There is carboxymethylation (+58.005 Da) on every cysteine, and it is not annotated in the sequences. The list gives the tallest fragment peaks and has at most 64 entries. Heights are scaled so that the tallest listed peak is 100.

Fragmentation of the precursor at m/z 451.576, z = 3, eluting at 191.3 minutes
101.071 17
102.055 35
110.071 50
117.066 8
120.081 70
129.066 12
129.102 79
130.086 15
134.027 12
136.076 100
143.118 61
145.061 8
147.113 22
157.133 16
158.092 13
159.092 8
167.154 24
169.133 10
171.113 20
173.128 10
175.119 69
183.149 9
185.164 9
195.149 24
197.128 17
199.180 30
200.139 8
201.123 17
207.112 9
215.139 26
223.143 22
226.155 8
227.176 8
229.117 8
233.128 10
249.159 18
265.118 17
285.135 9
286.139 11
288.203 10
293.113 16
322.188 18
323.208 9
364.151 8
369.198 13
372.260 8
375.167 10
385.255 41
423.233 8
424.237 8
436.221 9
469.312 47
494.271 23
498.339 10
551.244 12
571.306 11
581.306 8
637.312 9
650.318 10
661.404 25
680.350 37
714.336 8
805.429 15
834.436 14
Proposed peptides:
* LLYEALVDCKK 99%
Mods: only the fixed ones
Formula: C61H101N13O19S
Matched intensity: 26%
Bonds covered: 6 of 10
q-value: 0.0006
Assignments: 136.08 = immonium Y | 129.10 = y(1)-H2O | 102.06 = immonium E | 199.18 = a(2) | 147.11 = y(1) | 130.09 = y(1)-NH3 | 834.44 = y(7) | 551.24 = y(4) | 650.32 = y(5) | 436.22 = y(3) | 227.18 = b(2)

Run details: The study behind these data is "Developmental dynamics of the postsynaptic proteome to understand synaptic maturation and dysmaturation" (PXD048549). Species listed for the study: Callithrix jacchus and Mus musculus. Sample conditions: health: normal; time: adult; extract: postsynaptic density fraction. The sample was digested using trypsin. Spectra from Q Exactive HF-X, fragmentation method HCD.